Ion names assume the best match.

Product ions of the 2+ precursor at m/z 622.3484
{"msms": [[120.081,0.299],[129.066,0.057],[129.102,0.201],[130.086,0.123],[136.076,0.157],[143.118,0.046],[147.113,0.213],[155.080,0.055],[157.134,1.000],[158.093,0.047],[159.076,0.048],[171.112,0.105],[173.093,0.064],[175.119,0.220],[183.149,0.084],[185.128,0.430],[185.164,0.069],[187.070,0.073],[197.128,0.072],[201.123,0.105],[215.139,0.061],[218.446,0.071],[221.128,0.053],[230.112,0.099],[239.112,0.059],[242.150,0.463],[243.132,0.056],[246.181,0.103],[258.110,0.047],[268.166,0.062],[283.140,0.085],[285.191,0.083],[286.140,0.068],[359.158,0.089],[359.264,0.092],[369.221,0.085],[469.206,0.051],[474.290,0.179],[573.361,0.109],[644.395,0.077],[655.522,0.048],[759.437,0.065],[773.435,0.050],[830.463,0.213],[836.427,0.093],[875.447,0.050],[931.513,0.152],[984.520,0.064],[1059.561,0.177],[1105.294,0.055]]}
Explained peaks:
y1 147.113
y2 246.181
y3 359.264
y4 474.290
y5 573.361
y6 644.395
y7 773.435
y8 830.463
y9 931.513
y11 1059.561
b2 185.128
b3 242.150
y1-18 129.102
y1-17 130.086
y10-18 984.520
a2 157.134
int(GA) 129.066
int(LG-28) 143.118
int(AT-18) 155.080
int(TG) 159.076
int(LG) 171.112
int(AT) 173.093
int(GE) 187.070
int(GAT) 230.112
int(GEA) 258.110
int(AVD) 286.140
int(ATGE) 359.158
Ranking: {"ALGATGEAVDLVK": "very high"}
Precursor error: +0.2 ppm; Backbone bonds with an ion: 11 of 12; Protein match: Catalase A (catA, P78574); Residues: 661-673; Neutral mass: 1242.682 Da

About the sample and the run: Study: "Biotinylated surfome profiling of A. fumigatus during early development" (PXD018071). In terms of species, the sample is from Aspergillus fumigatus CEA10. The sample: strain: CEA10; extract: SDS buffer extract. The protein sample was treated with trypsin for digestion. Tandem mass spectra were obtained on Q Exactive HF.